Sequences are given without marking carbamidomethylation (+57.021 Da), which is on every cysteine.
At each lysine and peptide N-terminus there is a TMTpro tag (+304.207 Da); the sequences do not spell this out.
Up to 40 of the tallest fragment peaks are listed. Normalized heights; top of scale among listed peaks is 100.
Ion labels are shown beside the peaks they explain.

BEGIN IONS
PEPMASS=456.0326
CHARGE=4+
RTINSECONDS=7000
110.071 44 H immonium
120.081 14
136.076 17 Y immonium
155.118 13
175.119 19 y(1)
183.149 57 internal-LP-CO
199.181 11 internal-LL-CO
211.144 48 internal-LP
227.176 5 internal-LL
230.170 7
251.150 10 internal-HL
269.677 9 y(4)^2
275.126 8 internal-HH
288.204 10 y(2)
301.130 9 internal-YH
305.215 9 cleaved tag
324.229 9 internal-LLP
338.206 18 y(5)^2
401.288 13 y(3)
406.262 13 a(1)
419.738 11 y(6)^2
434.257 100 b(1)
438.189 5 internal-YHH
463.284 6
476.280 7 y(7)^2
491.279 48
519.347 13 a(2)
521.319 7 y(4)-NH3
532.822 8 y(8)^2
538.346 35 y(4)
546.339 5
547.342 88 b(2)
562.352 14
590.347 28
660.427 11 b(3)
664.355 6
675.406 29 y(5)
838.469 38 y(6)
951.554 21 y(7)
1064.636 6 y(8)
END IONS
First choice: ELLPLIYHHLLR (confidence 99%)
Mods: only the fixed ones | Elemental formula: C81[13C]7H142N20[15N]2O19 | Matched intensity: 83% | Bond coverage: 11 of 11 | Protein: Treacle protein (TCOF1, Q13428) | Residues: 9-20 | Neutral mass: 1820.101 Da | Order not fixed by the main ion series: none

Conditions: organism=Homo sapiens. The sample was digested using trypsin. The measurements used Orbitrap Exploris 480 as the mass spectrometer and HCD for fragmentation.